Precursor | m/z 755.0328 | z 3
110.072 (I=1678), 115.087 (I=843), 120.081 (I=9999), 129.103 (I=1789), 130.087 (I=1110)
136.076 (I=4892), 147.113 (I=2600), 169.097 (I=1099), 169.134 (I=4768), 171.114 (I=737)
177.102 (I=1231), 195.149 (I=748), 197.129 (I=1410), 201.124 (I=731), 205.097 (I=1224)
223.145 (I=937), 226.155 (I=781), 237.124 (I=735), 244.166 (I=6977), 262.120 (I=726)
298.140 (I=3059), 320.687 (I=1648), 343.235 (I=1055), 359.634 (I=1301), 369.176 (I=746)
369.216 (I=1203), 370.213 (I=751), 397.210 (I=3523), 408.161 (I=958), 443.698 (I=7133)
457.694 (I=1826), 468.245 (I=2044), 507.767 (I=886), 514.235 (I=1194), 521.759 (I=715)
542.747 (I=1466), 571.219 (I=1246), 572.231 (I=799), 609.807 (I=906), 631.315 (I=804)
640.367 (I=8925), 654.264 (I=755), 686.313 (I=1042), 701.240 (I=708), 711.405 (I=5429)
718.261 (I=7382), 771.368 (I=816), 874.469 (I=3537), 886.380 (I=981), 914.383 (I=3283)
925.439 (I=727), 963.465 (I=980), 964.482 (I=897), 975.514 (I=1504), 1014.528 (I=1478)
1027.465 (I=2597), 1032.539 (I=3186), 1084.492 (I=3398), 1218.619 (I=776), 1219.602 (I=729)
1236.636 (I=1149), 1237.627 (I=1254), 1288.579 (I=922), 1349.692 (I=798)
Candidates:
- NDGHFM(ox)PVLGFGTYAPAEVPK (prob. 99%)
Chemical formula: C104H151N25O30S; Calculated mass: 2262.0779 Da; Backbone bonds with an ion: 14 of 20; Observed mass: 2262.077 Da
Peak annotations: 147.113 is y1, 244.166 is y2, 343.235 is y3, 640.367 is y6, 320.687 is y6++, 711.405 is y7, 874.469 is y8, 975.514 is y9, 1032.539 is y10, 1236.636 is y12, 571.219 is b5, 718.261 is b6, 359.634 is b6++, 408.161 is b7++, 914.383 is b8, 457.694 is b8++, 1027.465 is b9, 514.235 is b9++, 1084.492 is b10, 542.747 is b10++, 1288.579 is b12, 129.103 is y1-H2O, 130.087 is y1-NH3, 226.155 is y2-H2O, 1014.528 is y10-H2O, 507.767 is y10-H2O++, 1218.619 is y12-H2O, 1219.602 is y12-NH3, 609.807 is y12-H2O++, 654.264 is b6-CH4SO, 701.240 is b6-NH3, 963.465 is b9-CH4SO, 686.313 is b13-H2O++, 169.097 is AP internal, 169.134 is PV-CO internal, 171.114 is LG internal, 177.102 is GF-CO internal, 197.129 is PV internal, 205.097 is GF internal, 262.120 is GFG internal, 298.140 is PAE internal, 369.176 is APAE internal, 397.210 is PAEV internal, 110.072 is Imm-H, 120.081 is Imm-F, 136.076 is Imm-Y

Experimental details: The sample was obtained from Homo sapiens. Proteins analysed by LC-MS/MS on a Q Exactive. Experimental condition: method: Q Exactive, LC-MS/MS. Acquired with HCD fragmentation.